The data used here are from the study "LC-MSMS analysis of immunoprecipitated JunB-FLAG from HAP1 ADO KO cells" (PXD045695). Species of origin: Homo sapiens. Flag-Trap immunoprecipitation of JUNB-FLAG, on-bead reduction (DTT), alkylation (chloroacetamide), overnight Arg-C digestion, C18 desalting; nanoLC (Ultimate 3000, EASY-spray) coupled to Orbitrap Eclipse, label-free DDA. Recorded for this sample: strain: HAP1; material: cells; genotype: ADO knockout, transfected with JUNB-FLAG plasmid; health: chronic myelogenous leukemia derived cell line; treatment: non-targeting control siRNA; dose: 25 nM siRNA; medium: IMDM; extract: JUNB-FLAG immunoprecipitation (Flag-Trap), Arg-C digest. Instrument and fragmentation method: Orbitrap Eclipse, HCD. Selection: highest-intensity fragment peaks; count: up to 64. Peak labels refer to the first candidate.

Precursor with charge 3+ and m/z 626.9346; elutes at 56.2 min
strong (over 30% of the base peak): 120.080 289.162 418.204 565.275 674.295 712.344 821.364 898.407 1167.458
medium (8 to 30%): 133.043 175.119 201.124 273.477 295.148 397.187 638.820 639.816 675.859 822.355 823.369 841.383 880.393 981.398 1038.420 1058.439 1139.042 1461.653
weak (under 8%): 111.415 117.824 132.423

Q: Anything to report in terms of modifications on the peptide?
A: Yes, list carbamidomethylation on C4 and carbamidomethylation on C7.

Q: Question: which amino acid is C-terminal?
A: Arginine, symbol R.

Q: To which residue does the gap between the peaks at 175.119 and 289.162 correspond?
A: A gap of 114.043 fits asparagine (N), residue mass 114.043.

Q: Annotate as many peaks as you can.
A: y1 +R 175.119, y2 +N 289.162, y3 +E 418.204, y4 +F 565.275, y5 +F 712.344, y6 +E 841.383, y7 +G 898.407, y8 +C[Carbamidomethyl] 1058.439, b5 674.295, b6 +F 821.364, b7 +C[Carbamidomethyl] 981.398, b8 +G 1038.420, b9 +E 1167.458, y6-H2O 823.369, y7-H2O 880.393, a2 201.124, int. FF 295.148, immonium F 120.080, immonium C(cam) 133.043

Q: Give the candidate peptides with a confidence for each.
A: DIRC[Carbamidomethyl]EFC[Carbamidomethyl]GEFFENR 99%

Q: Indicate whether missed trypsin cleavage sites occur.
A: 1, on the C-terminal side of R3.